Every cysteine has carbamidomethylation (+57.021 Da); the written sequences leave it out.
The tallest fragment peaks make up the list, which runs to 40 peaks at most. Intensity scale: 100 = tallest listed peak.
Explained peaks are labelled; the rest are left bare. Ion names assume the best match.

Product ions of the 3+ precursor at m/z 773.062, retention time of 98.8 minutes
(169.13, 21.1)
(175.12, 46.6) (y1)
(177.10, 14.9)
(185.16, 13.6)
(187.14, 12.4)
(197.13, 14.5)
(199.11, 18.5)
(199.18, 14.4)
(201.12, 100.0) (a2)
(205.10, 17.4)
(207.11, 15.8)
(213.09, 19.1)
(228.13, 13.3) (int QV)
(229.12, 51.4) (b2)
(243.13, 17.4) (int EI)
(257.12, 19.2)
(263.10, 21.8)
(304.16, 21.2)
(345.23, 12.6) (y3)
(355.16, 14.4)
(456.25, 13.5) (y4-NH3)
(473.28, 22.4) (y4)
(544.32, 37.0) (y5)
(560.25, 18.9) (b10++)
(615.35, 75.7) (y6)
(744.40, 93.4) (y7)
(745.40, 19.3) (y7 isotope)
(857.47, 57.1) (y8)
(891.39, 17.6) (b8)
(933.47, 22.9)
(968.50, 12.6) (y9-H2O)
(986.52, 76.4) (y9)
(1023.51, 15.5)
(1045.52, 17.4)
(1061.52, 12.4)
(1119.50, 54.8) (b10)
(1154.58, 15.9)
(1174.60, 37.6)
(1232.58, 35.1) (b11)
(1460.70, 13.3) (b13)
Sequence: DIAENPHNVEIVELEAAQVAR - 99%
Modifications: none; Monoisotopic mass: 2316.1710 Da; Cleavages seen: 12 of 20; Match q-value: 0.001; Stretches of unproven order: D1-I2, A3-N8, V9-E10, V19-A20

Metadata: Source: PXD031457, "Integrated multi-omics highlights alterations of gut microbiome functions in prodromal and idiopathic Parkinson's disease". Conditions of this sample: organism: human gut metagenome; material: feces. Enzyme used for proteolysis: trypsin. Acquired on Q Exactive HF.